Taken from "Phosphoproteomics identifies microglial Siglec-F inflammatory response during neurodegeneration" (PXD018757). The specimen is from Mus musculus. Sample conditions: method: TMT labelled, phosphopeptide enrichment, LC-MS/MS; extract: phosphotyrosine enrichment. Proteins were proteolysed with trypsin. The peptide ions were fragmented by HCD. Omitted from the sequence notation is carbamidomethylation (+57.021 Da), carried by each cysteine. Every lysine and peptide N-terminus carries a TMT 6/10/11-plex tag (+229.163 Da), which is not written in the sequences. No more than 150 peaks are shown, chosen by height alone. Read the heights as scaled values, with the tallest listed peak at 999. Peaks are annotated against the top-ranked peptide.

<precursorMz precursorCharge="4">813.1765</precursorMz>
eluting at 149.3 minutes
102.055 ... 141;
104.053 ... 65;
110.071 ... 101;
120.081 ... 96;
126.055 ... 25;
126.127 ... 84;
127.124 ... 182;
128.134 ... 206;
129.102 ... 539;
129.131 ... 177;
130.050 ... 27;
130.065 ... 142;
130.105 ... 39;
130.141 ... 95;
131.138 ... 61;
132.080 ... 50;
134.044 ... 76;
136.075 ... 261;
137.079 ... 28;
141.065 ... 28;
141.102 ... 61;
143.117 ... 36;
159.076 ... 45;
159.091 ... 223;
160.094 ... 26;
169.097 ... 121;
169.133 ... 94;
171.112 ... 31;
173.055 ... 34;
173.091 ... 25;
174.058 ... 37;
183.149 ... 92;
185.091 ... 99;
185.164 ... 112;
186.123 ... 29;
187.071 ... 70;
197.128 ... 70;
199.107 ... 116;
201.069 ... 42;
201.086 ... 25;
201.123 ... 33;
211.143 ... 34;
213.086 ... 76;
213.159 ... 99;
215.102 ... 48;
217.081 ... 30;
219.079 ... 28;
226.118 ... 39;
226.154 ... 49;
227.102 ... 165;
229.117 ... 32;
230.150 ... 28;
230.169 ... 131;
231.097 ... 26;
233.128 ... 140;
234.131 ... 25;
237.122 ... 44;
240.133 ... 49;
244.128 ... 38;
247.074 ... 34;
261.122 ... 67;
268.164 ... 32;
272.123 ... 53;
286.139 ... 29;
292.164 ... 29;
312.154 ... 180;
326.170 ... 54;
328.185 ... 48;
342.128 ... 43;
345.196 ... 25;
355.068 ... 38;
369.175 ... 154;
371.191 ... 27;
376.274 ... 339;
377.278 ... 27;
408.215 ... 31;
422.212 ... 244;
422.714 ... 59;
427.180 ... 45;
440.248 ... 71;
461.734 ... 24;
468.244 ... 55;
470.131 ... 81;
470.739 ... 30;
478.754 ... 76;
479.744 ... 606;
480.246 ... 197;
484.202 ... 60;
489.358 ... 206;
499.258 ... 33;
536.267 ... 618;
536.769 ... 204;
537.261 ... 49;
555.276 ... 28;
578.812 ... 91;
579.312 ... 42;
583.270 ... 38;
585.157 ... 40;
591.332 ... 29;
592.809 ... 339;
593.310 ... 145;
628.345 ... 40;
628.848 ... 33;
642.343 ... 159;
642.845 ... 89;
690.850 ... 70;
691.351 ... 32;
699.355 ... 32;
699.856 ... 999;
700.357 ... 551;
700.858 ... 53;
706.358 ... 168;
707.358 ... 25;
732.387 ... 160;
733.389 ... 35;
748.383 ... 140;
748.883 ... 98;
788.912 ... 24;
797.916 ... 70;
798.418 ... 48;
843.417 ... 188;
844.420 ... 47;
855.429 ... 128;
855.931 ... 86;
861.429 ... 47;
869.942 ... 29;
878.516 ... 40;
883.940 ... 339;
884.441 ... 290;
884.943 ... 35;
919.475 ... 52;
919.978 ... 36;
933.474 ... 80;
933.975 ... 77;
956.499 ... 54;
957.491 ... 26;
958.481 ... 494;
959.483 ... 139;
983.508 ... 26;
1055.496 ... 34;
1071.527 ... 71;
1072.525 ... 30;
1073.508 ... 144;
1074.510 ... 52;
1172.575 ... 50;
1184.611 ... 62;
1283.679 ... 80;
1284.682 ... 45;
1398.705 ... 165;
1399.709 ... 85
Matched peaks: 376.274 y1 +K, 489.358 y2 +L, 732.387 y3 +Y[Phospho], 861.429 y4 +E, 958.481 y5 +P, 479.744 y5++, 1073.508 y6 +D, 537.261 y6++, 1172.575 y7 +V, 345.196 b1 +D, 591.332 b3 +FV, 706.358 b4 +D, 843.417 b5 +H, 422.212 b5++, 956.499 b6 +I, 478.754 b6++, 1071.527 b7 +D, 536.267 b7++, 1184.611 b8 +L, 592.809 b8++, 1283.679 b9 +V, 642.343 b9++, 1398.705 b10 +D, 699.856 b10++, 748.383 b11++ +P, 797.916 b12++ +V, 855.429 b13++ +D, 883.940 b14++ +G, 933.474 b15++ +V, 470.739 y5-H2O++, 1055.496 y6-H2O, 690.850 b10-H2O++, 788.912 b12-H2O++, 169.133 int. PV-CO, 173.055 int. DG, 185.091 int. DP-CO, 185.164 int. LV-CO, 197.128 int. PV, 199.107 int. PE-CO, 201.123 int. ID-CO, 213.086 int. DP, 213.159 int. LV, 215.102 int. VD, 227.102 int. PE, 229.117 int. ID, 272.123 int. VDG, 312.154 int. VDP, 328.185 int. DLV, 342.128 int. DPE, 369.175 int. PVDG, 371.191 int. VDGV, 427.180 int. DPVD, 468.244 int. PVDGV, 470.131 int. PEY[Phospho], 585.157 int. DPEY[Phospho], 102.055 immonium E, 110.071 immonium H, 120.081 immonium F, 136.075 immonium Y, 230.169 whole tag, 126.127 tag reporter, 127.124 tag reporter, 128.134 tag reporter, 129.131 tag reporter, 130.141 tag reporter, 131.138 tag reporter, 137.079 immonium Y M+1, 377.278 y1 M+1, 422.714 b5++ M+1, 480.246 y5++ M+1, 536.769 b7++ M+1, 593.310 b8++ M+1, 642.845 b9++ M+1, 691.351 b10-H2O++ M+1, 700.357 b10++ M+1, 700.858 b10++ M+2, 707.358 b4 M+1, 733.389 y3 M+1, 748.883 b11++ M+1, 798.418 b12++ M+1, 844.420 b5 M+1, 855.931 b13++ M+1, 884.441 b14++ M+1, 884.943 b14++ M+2, 933.975 b15++ M+1, 959.483 y5 M+1, 1072.525 b7 M+1, 1074.510 y6 M+1, 1284.682 b9 M+1, 1399.709 b10 M+1
ID: DFVDHIDLVDPVDGVVLVDPEY[Phospho]LK
Match confidence: 0.90
Monoisotopic mass: 3248.6664 Da | Explained intensity: 78% | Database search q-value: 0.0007